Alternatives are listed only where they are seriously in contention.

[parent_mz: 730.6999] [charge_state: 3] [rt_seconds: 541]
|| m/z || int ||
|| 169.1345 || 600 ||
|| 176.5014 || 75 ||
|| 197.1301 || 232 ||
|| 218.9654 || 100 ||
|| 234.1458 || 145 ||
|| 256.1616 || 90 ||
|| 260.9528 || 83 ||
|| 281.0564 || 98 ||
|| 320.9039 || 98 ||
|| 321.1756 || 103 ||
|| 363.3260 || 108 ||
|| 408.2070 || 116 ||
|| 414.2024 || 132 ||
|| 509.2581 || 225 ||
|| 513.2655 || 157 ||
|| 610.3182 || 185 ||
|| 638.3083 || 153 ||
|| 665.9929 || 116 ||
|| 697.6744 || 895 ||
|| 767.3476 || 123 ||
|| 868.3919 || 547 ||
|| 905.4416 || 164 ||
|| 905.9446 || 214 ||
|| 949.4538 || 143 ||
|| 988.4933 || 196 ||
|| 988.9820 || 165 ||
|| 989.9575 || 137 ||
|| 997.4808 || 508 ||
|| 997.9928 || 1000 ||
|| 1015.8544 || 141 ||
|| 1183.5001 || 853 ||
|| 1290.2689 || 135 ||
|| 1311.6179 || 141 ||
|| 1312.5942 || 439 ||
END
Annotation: y2+ 234.1458, y3+ 321.1756, y4+ 408.2070, y5+ 509.2581, y6+ 638.3083, y7+ 767.3476, y8+ 868.3919, y11+ 1183.5001, y16++ 905.4416, y18++ 997.4808, y19+++ 697.6744, b2+ 197.1301, b6+ 610.3182, y18-H2O++ 988.4933, y18-NH3++ 988.9820, a2+ 169.1345, internal PSTQ 414.2024, internal PSTQV 513.2655, y16++ M+1 905.9446
Match: VPPSTQVKK[Acetyl]GEETEETSSSK - 0.55; else VPPSTQVK[Acetyl]KGEETEETSSSK - 0.35; else [Acetyl]-VPPSTQVKKGEETEETSSSK - 0.10
Positional isomers that this scan does not fully resolve.
Protein: Craniofacial development protein 1 (CFDP1, Q9UEE9)
Protein's organism: Homo sapiens

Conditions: Sample origin: Homo sapiens. The study characterizes post-translational modifications of mammalian Bcnt/Cfdp1 protein, which shows unusual mobility on SDS-PAGE and is acetylated in vitro by CREB-binding protein. Bcnt protein acetylated in vitro and Bcnt isolated from cells (in vivo) were digested with trypsin or Asp-N and analyzed by LC-MS/MS to map phosphorylation and acetylation sites. The sample: method: trypsin digestion; ptm analysed: acetylation. The peptides come from proteins digested with trypsin. Fragmentation mode: HCD.